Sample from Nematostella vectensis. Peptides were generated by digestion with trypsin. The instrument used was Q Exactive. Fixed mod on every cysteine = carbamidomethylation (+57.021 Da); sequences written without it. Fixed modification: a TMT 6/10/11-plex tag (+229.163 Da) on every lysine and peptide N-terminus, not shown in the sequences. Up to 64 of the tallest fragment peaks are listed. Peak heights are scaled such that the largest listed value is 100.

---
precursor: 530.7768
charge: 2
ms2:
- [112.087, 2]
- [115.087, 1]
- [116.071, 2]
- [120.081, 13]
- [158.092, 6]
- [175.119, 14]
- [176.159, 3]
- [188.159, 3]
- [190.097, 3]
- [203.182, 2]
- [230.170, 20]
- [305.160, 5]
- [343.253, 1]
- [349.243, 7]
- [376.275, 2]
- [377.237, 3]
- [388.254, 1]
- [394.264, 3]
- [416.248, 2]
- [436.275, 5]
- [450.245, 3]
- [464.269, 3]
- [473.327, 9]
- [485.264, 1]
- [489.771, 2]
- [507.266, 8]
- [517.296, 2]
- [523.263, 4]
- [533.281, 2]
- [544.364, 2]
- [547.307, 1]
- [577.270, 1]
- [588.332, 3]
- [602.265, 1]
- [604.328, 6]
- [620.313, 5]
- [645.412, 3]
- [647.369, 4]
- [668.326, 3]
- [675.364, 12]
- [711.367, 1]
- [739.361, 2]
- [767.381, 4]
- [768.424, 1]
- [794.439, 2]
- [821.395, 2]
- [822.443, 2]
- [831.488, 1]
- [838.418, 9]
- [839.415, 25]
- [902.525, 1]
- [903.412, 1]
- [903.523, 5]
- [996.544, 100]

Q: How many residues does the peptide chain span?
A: It has 7 residues.

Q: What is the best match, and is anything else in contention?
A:
1) FSM(ox)GAFR - 99%

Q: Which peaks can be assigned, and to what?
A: imm(R-NH3) at 112.087 | imm(F) at 120.081 | y1-NH3 at 158.092 | y1 at 175.119 | intact tag at 230.170 | y2-NH3 at 305.160 | a1 at 349.243 | b1 at 377.237 | a2 at 436.275 | y4 at 450.245 | b2 at 464.269 | y5-CH4SO at 533.281 | b3-CH4SO at 547.307 | b4-CH4SO at 604.328 | y6-CH4SO at 620.313 | b4 at 668.326 | b5-CH4SO at 675.364 | a5 at 711.367 | b5 at 739.361

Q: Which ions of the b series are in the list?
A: b1, b2, b4 and b5.

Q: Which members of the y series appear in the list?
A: y1 and y4.

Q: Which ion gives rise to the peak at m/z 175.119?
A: m/z 175.119 is due to y1, that is, the last residue (R), charge 1+.

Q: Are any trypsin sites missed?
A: Missed sites: 0.